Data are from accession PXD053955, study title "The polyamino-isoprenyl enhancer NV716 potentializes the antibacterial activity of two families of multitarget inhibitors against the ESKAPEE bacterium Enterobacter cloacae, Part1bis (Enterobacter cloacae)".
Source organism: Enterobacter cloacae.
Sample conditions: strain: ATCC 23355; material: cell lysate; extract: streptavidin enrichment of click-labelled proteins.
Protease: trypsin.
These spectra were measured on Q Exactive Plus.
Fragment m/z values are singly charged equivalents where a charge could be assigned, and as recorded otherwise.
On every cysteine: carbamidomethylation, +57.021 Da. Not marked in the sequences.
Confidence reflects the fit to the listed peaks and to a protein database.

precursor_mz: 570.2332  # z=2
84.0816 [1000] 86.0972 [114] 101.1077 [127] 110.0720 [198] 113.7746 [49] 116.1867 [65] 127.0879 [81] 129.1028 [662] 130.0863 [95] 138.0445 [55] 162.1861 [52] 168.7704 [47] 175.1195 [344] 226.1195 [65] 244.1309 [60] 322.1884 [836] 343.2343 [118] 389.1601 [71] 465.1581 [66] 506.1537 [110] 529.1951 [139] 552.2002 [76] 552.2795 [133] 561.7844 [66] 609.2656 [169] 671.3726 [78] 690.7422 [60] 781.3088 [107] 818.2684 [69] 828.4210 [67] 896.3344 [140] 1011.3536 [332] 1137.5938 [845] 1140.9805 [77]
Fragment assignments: {"84.0816": "immonium K-NH3", "322.1884": "y2", "175.1195": "y1", "1011.3536": "y9", "609.2656": "y5", "896.3344": "y8", "101.1077": "a1", "781.3088": "y7", "818.2684": "b8", "226.1195": "b2-H2O", "244.1309": "b2"}
Rank 1: KDN[+0.9840]GDDGDFR [near certain]
Formula: C45H66N14O21 | Calculated monoisotopic mass: 1138.4527 Da | Precursor error: -0.7 ppm | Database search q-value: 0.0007 | From protein: Erythronate-4-phosphate dehydrogenase (pdxB, A0A330GHD9) | Neutral mass: 1138.452 Da